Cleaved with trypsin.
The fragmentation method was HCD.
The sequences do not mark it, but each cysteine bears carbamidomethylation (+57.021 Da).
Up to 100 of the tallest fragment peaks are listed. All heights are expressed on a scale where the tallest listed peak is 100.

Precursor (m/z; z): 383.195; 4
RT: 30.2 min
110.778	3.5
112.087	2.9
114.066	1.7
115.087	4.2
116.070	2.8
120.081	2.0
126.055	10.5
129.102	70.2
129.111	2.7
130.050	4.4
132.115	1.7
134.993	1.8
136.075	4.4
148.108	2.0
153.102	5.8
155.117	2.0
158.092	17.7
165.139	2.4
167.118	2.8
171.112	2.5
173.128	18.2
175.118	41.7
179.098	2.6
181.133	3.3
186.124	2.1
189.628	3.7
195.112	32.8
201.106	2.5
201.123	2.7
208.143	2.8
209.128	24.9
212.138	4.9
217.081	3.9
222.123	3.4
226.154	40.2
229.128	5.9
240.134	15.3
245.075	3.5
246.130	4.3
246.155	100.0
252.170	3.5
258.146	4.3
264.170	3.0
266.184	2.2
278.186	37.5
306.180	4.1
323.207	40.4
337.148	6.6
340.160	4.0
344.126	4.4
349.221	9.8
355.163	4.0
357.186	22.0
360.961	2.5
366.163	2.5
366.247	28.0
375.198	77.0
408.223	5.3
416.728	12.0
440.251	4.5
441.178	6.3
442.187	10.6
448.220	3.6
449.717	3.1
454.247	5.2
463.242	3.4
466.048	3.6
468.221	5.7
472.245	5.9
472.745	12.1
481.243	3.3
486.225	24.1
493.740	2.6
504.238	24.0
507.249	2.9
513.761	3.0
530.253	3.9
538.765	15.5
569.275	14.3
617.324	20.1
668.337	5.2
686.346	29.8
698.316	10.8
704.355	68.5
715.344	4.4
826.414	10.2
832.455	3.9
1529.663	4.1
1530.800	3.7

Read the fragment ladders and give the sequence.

Converting the precursor at m/z 383.195 (4+) to neutral mass gives 1528.751 Da.

y ions, from the C-terminus, starting at water plus a proton (19.018):
y1 175.118: +156.100 = R
y2 246.155: +71.037 = A
y3 375.198: +129.043 = E
y4 504.238: +129.040 = E
y5 617.324: +113.086 = L/I
y6 704.355: +87.031 = S
y7 832.455: +128.100 = K
The whole peptide (MH+) lies 697.30 above the last y ion, matching a gap, not read here

Start at 1.007 (a proton) and follow the b series from the N-terminus:
b2 226.154: +225.147 = possibly K + P (order not shown)
b3 323.207: +97.053 = P
b4 454.247: +131.040 = M
b5 569.275: +115.028 = D
b6 698.316: +129.041 = E
b7 826.414: +128.098 = K

Result: [225.147 Da]PMDEKSLEEAR, incomplete where a mass is shown. I and L are not distinguished.

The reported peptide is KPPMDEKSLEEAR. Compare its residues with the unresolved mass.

225.147 Da is KP, whose residues add up to 225.148.
Calculated mass 1528.756 Da; observed 1528.751 Da.

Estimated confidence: 0.99
Fragment annotation: imm R-NH3 = 112.087; b3-H2O²⁺ = 153.102; y1-NH3 = 158.092; PP-CO internal = 167.118; SL-CO internal = 173.128; y1 = 175.118; y3-H2O²⁺ = 179.098; PP internal = 195.112; SL internal = 201.123; b2-H2O = 208.143; b2-NH3 = 209.128; DE-CO internal = 217.081; b2 = 226.154; y2-NH3 = 229.128; EK-H2O internal = 240.134; DE internal = 245.075; y2 = 246.155; EK internal = 258.146; b3-NH3 = 306.180; b3 = 323.207; PMD internal = 344.126; y3-H2O = 357.186; y3 = 375.198; y7²⁺ = 416.728; PPMD internal = 441.178; b8-H2O²⁺ = 448.220; b4 = 454.247; y8-H2O²⁺ = 472.245; y4-H2O = 486.225; y4 = 504.238; y9-NH3²⁺ = 530.253; y9²⁺ = 538.765; b5 = 569.275; y5 = 617.324; y6-H2O = 686.346; b6 = 698.316; y6 = 704.355; b7 = 826.414; y7 = 832.455